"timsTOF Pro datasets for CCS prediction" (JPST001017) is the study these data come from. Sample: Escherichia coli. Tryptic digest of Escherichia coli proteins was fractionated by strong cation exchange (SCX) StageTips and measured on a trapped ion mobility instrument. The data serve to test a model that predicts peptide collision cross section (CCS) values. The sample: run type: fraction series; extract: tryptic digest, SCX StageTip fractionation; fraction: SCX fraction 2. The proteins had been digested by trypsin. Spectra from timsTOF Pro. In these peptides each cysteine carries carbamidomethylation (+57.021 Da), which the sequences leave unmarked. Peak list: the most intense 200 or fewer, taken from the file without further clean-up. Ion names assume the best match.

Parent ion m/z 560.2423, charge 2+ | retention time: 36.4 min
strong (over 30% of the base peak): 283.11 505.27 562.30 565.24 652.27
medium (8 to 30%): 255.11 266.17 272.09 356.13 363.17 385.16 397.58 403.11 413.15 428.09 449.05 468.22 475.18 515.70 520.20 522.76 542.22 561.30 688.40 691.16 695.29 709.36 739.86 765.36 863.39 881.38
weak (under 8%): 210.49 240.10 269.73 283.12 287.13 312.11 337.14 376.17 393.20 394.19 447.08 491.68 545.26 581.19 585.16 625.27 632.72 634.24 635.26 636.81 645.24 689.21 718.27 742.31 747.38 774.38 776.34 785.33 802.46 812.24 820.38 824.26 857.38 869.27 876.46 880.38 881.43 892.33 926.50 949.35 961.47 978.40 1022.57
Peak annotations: y3 +MSR = 393.20, y5 +GD = 565.24, y5++ = 283.12, y6 +S = 652.27, y7 +L = 765.36, y8 +D = 880.38, b2 +(pyro)-QQ = 240.10, b4 +DL = 468.22, y3-NH3 = 376.17
Peptide call: (pyro)-QQDLSGDMSR
Probability: 98%
Mods: cyclisation to pyroglutamate on the N-terminus
Chemical formula: C43H70N14O19S
Calculated monoisotopic mass: 1118.4662 Da
Intensity explained: 27%
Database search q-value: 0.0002